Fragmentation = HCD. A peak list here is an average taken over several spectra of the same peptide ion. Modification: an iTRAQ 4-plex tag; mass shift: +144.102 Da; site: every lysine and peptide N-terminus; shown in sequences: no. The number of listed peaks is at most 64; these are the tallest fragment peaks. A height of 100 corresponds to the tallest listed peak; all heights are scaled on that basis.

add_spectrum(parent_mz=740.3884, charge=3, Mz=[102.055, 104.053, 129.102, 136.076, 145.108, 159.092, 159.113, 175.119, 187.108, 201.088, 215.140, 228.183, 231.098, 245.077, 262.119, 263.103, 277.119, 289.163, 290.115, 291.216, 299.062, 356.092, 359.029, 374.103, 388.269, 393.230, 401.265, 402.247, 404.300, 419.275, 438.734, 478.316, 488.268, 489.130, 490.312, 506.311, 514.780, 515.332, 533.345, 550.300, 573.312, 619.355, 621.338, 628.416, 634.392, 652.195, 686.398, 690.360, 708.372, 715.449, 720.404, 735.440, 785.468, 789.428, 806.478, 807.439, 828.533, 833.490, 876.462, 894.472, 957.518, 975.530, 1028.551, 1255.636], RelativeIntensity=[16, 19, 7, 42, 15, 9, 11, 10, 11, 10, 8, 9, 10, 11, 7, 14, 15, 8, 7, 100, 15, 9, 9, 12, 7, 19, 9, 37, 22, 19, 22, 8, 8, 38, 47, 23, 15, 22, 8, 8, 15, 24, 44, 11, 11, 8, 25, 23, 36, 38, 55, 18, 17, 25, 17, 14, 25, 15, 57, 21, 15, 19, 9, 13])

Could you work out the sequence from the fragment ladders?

The 3+ precursor at m/z 740.3884 corresponds to a neutral mass of 2218.143 Da.

y series | from C-terminus | start H2O + H+ (19.018):
y1 291.216: +272.198 = K(+144.10)
y2 419.275: +128.059 = Q
y3 490.312: +71.037 = A
y4 619.355: +129.043 = E
y5 720.404: +101.049 = T
y6 833.490: +113.086 = L/I
How far from the last y ion to MH+? 1385.66 = a stretch of undetermined residues

b ladder (N-terminus first), start = proton (1.007):
b2 393.230: +392.223 = a gap that could be F + T, after taking off the terminal +144.10
b3 506.311: +113.081 = L/I
b4 621.338: +115.027 = D
b5 708.372: +87.034 = S
b6 807.439: +99.067 = V
b7 894.472: +87.033 = S
b ion 1255.636: +361.164 = a stretch of undetermined residues

From b 1255.636, y 833.490 and the neutral mass: 131.03 = M

Partial sequence: {392.223}LDSVS{361.164}MLTEAQK. Leu and Ile weigh the same, so both are written L.

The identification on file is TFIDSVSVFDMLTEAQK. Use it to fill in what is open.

[iTRAQ4plex]-TF weighs 392.218, for the gap of 392.223.
VFD weighs 361.164, for the gap of 361.164.
Total: 2218.144 Da calculated, 2218.143 Da from the precursor.

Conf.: confident, 99%
Marked peaks: 102.055 [imm E] | 104.053 [imm M] | 145.108 [cleaved tag] | 159.113 [internal-SV-CO] | 187.108 [internal-SV] | 201.088 [internal-EA] | 215.140 [internal-LT] | 231.098 [internal-TE] | 263.103 [internal-FD] | 291.216 [y(1)+] | 393.230 [b(2)+] | 401.265 [y(2)-H2O+] | 402.247 [y(2)-NH3+] | 419.275 [y(2)+] | 478.316 [a(3)+] | 490.312 [y(3)+] | 506.311 [b(3)+] | 619.355 [y(4)+] | 621.338 [b(4)+] | 690.360 [b(5)-H2O+] | 708.372 [b(5)+] | 720.404 [y(5)+] | 789.428 [b(6)-H2O+] | 807.439 [b(6)+] | 833.490 [y(6)+] | 876.462 [b(7)-H2O+] | 894.472 [b(7)+] | 975.530 [b(8)-H2O+] | 1255.636 [b(10)+]